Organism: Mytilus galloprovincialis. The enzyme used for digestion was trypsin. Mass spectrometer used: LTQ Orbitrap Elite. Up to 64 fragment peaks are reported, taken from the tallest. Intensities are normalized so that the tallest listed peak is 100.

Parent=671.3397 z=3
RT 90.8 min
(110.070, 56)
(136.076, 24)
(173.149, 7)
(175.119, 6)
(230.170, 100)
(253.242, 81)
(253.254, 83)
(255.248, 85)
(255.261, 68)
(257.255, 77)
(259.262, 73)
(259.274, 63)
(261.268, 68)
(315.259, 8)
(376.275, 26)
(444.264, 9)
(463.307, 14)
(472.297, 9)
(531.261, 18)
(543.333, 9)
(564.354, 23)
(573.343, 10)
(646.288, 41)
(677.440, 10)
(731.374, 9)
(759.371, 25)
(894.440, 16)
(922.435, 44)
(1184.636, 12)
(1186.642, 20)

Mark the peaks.
376.275 is y1; 463.307 is y2; 564.354 is y3; 677.440 is y4; 531.261 is b3; 646.288 is b4; 759.371 is b5; 922.435 is b6; 731.374 is a5; 894.440 is a6; 110.070 is imm(H); 136.076 is imm(Y); 230.170 is intact tag

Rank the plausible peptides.
1. (+229.16)-EGN(+0.98)DLYHEM(+15.99)ITSK(+229.16) (prob. 95%)

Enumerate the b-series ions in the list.
b3, b4, b5 and b6.

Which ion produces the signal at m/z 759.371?
The ion b5 gives the peak at m/z 759.371; it corresponds to the first 5 residues (EGNDL), charge 1+.

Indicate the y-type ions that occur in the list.
y1, y2, y3 and y4.